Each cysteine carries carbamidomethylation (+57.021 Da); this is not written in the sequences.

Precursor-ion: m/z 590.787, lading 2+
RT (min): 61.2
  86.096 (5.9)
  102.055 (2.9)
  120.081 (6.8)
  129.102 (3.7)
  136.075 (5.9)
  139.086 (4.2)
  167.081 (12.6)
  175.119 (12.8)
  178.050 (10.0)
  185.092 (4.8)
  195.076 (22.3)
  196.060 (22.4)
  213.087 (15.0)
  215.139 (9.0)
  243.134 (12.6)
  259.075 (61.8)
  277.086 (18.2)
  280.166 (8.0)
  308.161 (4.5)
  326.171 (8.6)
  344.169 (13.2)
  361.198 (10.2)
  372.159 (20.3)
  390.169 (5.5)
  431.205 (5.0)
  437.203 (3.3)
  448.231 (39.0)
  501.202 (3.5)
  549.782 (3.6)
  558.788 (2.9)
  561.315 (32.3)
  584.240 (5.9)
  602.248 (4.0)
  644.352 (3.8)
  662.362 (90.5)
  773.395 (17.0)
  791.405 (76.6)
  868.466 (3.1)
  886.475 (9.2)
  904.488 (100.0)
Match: EM(ox)LETLSWR, near certain, 99%
Bonds covered: 7 of 8; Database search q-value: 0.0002; Observed mass: 1179.559 Da; Order not fixed by the main ion series: E1-M2
Peak annotations: y1 (175.119); y2 (361.198); y3 (448.231); y4 (561.315); y5 (662.362); y6 (791.405); y7 (904.488); b2 (277.086); b3 (390.169); y2-NH3 (344.169); y3-NH3 (431.205); y5-H2O (644.352); y6-H2O (773.395); y7-H2O (886.475); b2-CH4SO (213.087); b2-H2O (259.075); b3-CH4SO (326.171); b3-H2O (372.159); b4-H2O (501.202); b5-H2O (602.248); a1 (102.055); precursor-CH4SO++ (558.788); int. TL (215.139); int. LE (243.134); imm L/I (86.096)

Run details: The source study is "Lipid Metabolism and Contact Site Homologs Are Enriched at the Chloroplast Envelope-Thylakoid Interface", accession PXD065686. Biological source: Lathyrus oleraceus. Experimental condition: material: chloroplast membrane fraction; extract: sucrose gradient membrane fraction, in-gel tryptic digest. Proteins were proteolysed with trypsin. Spectrometer: Orbitrap Eclipse.